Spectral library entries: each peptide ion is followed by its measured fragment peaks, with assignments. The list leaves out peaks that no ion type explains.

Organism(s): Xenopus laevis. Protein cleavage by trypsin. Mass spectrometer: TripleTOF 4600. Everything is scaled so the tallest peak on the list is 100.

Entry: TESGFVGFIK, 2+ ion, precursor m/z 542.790
203.10 28 a2
231.10 20 b2
260.19 4 y2
464.29 25 y4
563.36 12 y5
660.29 2 b7-H2O
710.43 6 y6
767.45 10 y7
854.49 100 y8
983.51 8 y9
Match confidence: 0.99

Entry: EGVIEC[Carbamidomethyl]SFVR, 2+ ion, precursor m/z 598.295
215.14 2 int. IE-CO
243.13 7 int. IE
257.16 2 y2-NH3
258.14 5 a3
274.19 3 y2
286.14 15 b3
377.13 2 int. C[Carbamidomethyl]SF-H2O
381.22 6 b4-H2O
395.14 2 int. C[Carbamidomethyl]SF
399.22 4 b4
421.26 4 y3
455.73 3 y7++
508.29 17 y4
510.26 4 b5-H2O
528.27 1 b5
668.32 57 y5
779.36 14 y6-H2O
797.37 100 y6
892.43 1 y7-H2O
893.43 1 y7-NH3
910.45 63 y7
1009.52 4 y8
1066.53 1 y9
Match confidence: 0.99

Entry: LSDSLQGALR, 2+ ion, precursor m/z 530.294
201.13 14 b2
288.21 9 y2
290.10 7 int. SDS
298.14 16 b3-H2O
316.15 5 b3
359.23 4 y3
385.18 13 b4-H2O
403.18 17 b4
416.27 56 y4
488.28 9 a5
516.27 4 b5
527.30 20 y5-NH3
544.32 76 y5
644.33 5 b6
657.41 36 y6
744.44 61 y7
772.39 4 b8
841.45 9 y8-H2O
859.47 100 y8
928.49 13 y9-H2O
946.50 94 y9
1059.59 34 precursor
Match confidence: 0.99